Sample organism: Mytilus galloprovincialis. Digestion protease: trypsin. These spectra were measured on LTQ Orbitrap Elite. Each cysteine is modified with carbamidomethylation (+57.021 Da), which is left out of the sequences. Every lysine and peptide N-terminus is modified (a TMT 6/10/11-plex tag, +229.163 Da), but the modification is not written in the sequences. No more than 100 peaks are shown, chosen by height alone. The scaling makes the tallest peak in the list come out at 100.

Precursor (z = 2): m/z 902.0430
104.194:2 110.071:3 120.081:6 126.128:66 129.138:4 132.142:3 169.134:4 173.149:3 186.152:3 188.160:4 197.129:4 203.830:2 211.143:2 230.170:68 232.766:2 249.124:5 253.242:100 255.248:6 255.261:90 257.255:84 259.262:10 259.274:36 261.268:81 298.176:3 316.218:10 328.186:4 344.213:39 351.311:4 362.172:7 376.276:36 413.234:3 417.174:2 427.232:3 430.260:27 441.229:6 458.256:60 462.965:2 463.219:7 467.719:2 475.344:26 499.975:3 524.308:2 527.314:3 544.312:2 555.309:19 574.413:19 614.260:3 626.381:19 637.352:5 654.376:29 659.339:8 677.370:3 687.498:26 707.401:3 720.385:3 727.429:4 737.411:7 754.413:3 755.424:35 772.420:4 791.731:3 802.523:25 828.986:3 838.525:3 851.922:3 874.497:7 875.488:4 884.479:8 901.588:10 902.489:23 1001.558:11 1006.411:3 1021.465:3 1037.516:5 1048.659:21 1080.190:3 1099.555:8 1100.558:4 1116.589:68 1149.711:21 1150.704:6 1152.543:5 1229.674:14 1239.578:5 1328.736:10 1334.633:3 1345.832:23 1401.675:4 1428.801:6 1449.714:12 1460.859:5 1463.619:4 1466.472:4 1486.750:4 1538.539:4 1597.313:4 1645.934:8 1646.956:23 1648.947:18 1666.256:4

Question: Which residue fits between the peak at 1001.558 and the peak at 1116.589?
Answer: A residue mass of 115.027, that of aspartate (D), matches the observed gap of 115.031.

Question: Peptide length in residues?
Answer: Length: 12 residues.

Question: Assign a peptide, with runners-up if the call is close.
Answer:
1. NNPVTFVDIVVK (very strong)

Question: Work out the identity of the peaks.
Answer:
120.081 → imm(F)
126.128 → tag reporter
129.138 → tag reporter
169.134 → int. PV-CO
197.129 → int. PV
230.170 → whole tag
249.124 → int. TF
298.176 → int. PVT
316.218 → a1
328.186 → int. VDI
344.213 → b1
362.172 → int. FVD
376.276 → y1
430.260 → a2
441.229 → b2-NH3
458.256 → b2
463.219 → int. TFVD
475.344 → y2
527.314 → a3
544.312 → int. PVTFV
555.309 → b3
574.413 → y3
626.381 → a4
637.352 → b4-NH3
654.376 → b4
659.339 → int. PVTFVD
687.498 → y4
727.429 → a5
737.411 → b5-H2O
755.424 → b5
802.523 → y5
884.479 → b6-H2O
1001.558 → b7
1048.659 → y7
1099.555 → b8-NH3
1100.558 → b8-NH3 13C
1116.589 → b8
1149.711 → y8
1150.704 → y8 13C
1229.674 → b9
1328.736 → b10
1345.832 → y10

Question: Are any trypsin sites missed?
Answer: Missed sites: 0.

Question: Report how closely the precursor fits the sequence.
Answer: The m/z calculates to 902.0427, so the error is +0.4 ppm.

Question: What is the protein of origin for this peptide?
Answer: SCO-spondin (MGAL_10B040589, A0A8B6DPQ0), residues 3695 to 3706 (other genes whose proteins hold it: 1).